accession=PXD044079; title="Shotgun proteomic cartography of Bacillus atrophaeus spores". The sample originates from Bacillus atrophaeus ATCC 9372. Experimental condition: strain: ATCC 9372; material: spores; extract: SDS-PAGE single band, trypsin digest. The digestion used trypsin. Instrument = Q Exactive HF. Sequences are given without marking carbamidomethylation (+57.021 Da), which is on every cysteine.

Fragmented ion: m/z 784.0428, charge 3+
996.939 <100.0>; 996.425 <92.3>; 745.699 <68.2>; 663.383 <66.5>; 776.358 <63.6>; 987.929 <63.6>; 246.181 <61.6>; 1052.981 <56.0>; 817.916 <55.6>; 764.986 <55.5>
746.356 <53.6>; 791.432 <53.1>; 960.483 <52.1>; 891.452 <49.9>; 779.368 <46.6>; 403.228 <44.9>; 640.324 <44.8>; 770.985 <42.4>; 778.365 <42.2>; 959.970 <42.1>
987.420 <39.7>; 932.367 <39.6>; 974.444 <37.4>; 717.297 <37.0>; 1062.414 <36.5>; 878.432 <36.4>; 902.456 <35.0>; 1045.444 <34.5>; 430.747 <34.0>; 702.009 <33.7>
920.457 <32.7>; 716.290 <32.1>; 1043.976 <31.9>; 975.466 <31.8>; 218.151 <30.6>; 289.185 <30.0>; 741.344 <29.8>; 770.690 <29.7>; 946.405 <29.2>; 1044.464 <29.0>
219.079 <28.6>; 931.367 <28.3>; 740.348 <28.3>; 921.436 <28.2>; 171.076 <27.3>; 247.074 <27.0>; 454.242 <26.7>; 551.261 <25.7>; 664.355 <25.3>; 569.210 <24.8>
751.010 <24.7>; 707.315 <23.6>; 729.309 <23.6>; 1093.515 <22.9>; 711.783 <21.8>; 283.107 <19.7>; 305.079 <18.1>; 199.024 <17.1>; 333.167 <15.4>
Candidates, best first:
1. DMGQHFTNMISIDRDETIVK - highly likely
Elemental formula: C99H160N28O34S2
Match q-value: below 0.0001
Protein: DNA topoisomerase 4 subunit A (parC, A0ABN3ZB44)
Position in protein: 575-594
Organism: Bacillus atrophaeus
Measured neutral mass: 2349.107 Da
Order not shown by the fragments: G3-Q4, T7-N8, I10-D13, R14-T17, V19-K20
Assigned peaks:
- y2, 246.181
- y7++, 430.747
- y14++, 817.916
- y15++, 891.452
- y16++, 959.970
- y19+++, 745.699
- b2, 247.074
- b5, 569.210
- b6, 716.290
- b8, 931.367
- b9, 1062.414
- b17++, 996.425
- b18++, 1052.981
- b17-H2O++, 987.420
- b17-NH3++, 987.929
- b18-H2O++, 1043.976
- b18-NH3++, 1044.464
- b19-H2O++, 1093.515
- a2, 219.079
- p-NH3+++, 778.365